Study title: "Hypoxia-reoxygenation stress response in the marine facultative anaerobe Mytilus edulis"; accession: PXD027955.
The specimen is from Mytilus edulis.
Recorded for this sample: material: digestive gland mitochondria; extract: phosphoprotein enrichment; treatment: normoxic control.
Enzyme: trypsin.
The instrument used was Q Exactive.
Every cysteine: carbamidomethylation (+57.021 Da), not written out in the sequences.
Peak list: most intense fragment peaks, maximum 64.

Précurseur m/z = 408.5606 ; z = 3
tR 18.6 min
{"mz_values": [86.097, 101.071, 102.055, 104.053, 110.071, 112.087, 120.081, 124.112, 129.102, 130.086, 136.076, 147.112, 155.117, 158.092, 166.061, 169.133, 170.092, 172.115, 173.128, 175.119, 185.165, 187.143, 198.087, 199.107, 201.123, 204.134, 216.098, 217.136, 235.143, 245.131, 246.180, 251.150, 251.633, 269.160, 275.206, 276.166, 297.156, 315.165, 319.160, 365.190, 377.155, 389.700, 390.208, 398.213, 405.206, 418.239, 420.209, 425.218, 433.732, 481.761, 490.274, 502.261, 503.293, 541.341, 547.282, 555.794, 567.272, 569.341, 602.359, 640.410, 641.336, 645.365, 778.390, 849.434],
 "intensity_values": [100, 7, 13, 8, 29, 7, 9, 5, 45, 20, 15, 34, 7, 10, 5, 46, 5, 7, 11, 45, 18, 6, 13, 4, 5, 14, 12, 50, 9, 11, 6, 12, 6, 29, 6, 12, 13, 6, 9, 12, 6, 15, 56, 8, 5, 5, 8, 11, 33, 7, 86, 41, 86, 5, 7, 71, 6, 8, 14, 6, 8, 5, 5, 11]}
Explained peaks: y(1) +R = 175.119 | y(3) +TE = 405.206 | y(4) +P = 502.261 | y(4)^2+ = 251.633 | y(6)^2+ +HR = 398.213 | y(7)^2+ +A = 433.732 | y(8)^2+ +I = 490.274 | y(9)^2+ +M = 555.794 | b(2) +IM = 245.131 | y(1)-NH3 = 158.092 | y(5)-NH3 = 641.336 | y(6)-NH3 = 778.390 | y(6)-NH3^2+ = 389.700 | y(7)-NH3 = 849.434 | y(7)-NH3^2+ = 425.218 | y(8)-NH3^2+ = 481.761 | y(9)-NH3^2+ = 547.282 | a(2) = 217.136 | int(PT) = 199.107 | L/I immonium = 86.097 | E immonium = 102.055 | M immonium = 104.053 | H immonium = 110.071 | R-NH3 immonium = 112.087
Peptide: IMIAHRPTER (confidence 99%)
Elemental formula: C52H90N18O14S
Precursor mass error: -0.4 ppm
Matched intensity: 50%
Bond coverage: 7 of 9
Neutral mass: 1222.660 Da
Stretches of unproven order: H5-R6, T8-E9
Probable second peptide in the scan: GGTVIGSAR [z=2] - b(3) = 216.098 | b(4) = 315.165 | y(4) = 390.208 | y(5) = 503.293 | y(6) = 602.359